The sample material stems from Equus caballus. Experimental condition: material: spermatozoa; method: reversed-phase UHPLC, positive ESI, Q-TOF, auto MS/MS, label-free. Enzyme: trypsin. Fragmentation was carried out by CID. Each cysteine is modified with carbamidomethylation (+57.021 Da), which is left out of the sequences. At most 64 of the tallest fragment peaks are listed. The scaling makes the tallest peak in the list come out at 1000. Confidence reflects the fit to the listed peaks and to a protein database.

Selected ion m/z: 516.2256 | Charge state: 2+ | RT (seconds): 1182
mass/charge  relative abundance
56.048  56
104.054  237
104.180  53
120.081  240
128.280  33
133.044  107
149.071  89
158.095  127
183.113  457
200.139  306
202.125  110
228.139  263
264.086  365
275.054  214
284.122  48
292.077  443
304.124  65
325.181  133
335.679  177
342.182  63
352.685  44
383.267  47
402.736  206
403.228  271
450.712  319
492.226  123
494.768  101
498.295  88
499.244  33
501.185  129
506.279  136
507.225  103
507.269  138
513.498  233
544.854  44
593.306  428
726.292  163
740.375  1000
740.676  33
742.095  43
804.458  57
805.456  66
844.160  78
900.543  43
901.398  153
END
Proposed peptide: MCFSSIMR (confidence 0.99)
Molecular formula: C42H70N12O12S3; Calculated mass: 1030.4398 Da; Error: -3.1 ppm; Bond coverage: 5 of 7; Protein match: Actin related protein T3 (ACTRT3, A0A3Q2HJJ5); Protein positions: 274-281; Organism: Equus caballus; Precursor neutral mass: 1030.437 Da; Order taken from the database: S5-I6, M7-R8
Annotated peaks:
- 104.054: M immonium
- 120.081: F immonium
- 133.044: C(cam) immonium
- 158.095: y1-NH3+
- 264.086: a2+
- 292.077: b2+
- 450.712: y7++
- 506.279: y4+
- 507.225: prec-H2O++
- 593.306: y5+
- 726.292: b6+
- 740.375: y6+